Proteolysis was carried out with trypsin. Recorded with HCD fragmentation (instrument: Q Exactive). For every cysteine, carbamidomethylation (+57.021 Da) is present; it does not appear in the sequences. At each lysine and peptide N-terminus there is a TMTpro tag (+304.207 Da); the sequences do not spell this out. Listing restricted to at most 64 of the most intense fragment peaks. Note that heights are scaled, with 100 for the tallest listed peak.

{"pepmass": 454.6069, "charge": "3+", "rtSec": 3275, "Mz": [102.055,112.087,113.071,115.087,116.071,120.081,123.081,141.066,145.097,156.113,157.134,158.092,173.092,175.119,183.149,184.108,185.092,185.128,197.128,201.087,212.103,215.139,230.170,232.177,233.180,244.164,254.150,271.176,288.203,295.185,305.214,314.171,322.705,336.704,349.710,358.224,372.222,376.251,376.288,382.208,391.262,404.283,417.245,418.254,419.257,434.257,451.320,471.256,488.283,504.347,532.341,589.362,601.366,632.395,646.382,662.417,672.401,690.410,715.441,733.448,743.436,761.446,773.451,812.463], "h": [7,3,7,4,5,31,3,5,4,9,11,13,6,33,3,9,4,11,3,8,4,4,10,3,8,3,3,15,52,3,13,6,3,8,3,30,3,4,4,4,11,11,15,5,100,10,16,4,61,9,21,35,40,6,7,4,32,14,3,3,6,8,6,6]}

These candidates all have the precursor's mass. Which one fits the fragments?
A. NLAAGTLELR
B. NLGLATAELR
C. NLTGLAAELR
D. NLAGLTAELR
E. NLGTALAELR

E, which is NLGTALAELR. Count the b and y ions that match: 5 for A, 8 for B, 9 for C, 6 for D and 13 for E.

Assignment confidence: very high
What each peak is: immonium E (102.055), immonium R-NH3 (112.087), TA-CO internal (145.097), AL-CO internal (157.134), y1-NH3 (158.092), TA internal (173.092), y1 (175.119), AL internal (185.128), AE internal (201.087), y2-NH3 (271.176), y2 (288.203), cleaved tag (305.214), LAE internal (314.171), y6^2+ (336.704), a1 (391.262), y3 (417.245), b1 (419.257), y4-NH3 (471.256), y4 (488.283), a2 (504.347), b2 (532.341), b3 (589.362), y5 (601.366), a4 (662.417), y6 (672.401), b4 (690.410), a5 (733.448), b5-H2O (743.436), b5 (761.446), y7 (773.451), y8-H2O (812.463)